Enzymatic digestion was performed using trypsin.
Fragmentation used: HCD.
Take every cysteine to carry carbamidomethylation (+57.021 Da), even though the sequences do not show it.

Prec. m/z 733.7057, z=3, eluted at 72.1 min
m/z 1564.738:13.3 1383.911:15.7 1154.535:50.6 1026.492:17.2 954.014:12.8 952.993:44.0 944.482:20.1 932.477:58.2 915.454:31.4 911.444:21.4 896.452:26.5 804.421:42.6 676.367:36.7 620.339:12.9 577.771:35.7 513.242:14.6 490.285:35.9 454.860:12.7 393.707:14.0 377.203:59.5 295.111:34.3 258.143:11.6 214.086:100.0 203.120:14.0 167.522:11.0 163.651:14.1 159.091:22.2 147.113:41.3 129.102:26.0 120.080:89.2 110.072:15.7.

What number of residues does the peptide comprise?
A total of 17 residues.

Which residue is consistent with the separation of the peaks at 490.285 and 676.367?
Observed difference: 186.082. Matching residue: tryptophan (W). Residue mass: 186.079.

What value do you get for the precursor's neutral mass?
2198.095 Da, found by subtracting 1.00728 from the m/z and multiplying the difference by 3.

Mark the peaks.
- immonium F, 120.080
- y1-H2O, 129.102
- y1, 147.113
- immonium W, 159.091
- y2-H2O, 258.143
- b2, 295.111
- y3, 377.203
- y6-H2O++, 393.707
- y4, 490.285
- b8++, 513.242
- b9++, 577.771
- y5, 676.367
- y6, 804.421
- y14++, 896.452
- b7, 911.444
- y7-NH3, 915.454
- y7, 932.477
- y15-NH3++, 944.482
- y15++, 952.993
- b9, 1154.535

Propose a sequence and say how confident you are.
FM(ox)LFREANELQQWITEK
Probability: 0.90

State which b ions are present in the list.
b2, b7, b8 and b9.

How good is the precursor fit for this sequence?
With a calculated m/z of 733.7016, the error comes to +5.6 ppm.

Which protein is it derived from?
Spectrin alpha chain, non-erythrocytic 1 (Sptan1, P16546, Mus musculus), residues 1094 to 1110.

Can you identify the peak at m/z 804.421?
Assignment for m/z 804.421: y6, i.e. the last 6 residues (QWITEK), charge 1+.